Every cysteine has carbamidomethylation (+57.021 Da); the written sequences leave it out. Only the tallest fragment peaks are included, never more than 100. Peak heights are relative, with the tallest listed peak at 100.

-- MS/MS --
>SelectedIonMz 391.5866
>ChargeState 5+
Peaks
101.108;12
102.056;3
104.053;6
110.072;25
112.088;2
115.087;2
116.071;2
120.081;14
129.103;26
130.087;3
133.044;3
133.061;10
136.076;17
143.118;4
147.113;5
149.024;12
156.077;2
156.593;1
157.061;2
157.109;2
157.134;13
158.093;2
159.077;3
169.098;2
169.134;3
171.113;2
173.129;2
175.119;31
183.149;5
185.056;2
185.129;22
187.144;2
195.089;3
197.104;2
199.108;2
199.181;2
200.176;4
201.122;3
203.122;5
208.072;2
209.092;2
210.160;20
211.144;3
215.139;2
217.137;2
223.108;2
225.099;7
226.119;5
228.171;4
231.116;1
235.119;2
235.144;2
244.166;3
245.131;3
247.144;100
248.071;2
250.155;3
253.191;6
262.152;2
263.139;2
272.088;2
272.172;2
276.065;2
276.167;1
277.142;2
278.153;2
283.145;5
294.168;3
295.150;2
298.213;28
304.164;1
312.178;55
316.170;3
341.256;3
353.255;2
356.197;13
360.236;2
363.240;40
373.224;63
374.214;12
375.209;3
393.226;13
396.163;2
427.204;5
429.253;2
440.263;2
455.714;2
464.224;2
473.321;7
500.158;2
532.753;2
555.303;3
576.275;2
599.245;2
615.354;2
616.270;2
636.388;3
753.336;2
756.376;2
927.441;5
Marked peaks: 101.108 = immonium K | 104.053 = immonium M | 110.072 = immonium H | 112.088 = immonium R-NH3 | 133.044 = immonium C(cam) | 156.593 = y(2)^2 | 157.109 = y(1)-H2O | 157.134 = a(2) | 158.093 = y(1)-NH3 | 175.119 = y(1) | 185.129 = b(2) | 278.153 = y(4)^2 | 294.168 = y(2)-H2O | 295.150 = y(2)-NH3 | 298.213 = b(3) | 312.178 = y(2) | 316.170 = AIM internal | 396.163 = SHGN internal | 427.204 = y(3) | 429.253 = b(4) | 455.714 = y(8)-NH3^2 | 464.224 = y(8)^2 | 500.158 = DCSH internal | 532.753 = y(9)^2 | 555.303 = y(4) | 576.275 = y(10)^2 | 756.376 = y(6) | 927.441 = y(8)
Potential peptides:
  LAIMVDCSHGNSNKDHR | 99%
Mods: only the fixed ones | Elemental formula: C78H128N28O27S2 | Calculated monoisotopic mass: 1952.8945 Da | Share of listed intensity explained: 32% | Order not shown by the fragments: L1-A2, V5-C7, G10-N11, S12-N13

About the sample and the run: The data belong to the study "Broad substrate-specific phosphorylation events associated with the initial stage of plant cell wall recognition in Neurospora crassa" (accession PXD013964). The sample material stems from Neurospora crassa. Sample details: strain: FGSC 2489; genotype: wild type; medium: Vogel's salts, pre-grown on 2% sucrose; treatment: D-galacturonic acid + L-rhamnose; dose: 1 mM each; time: 2 minute. The protease used was trypsin. MS instrument: Q Exactive.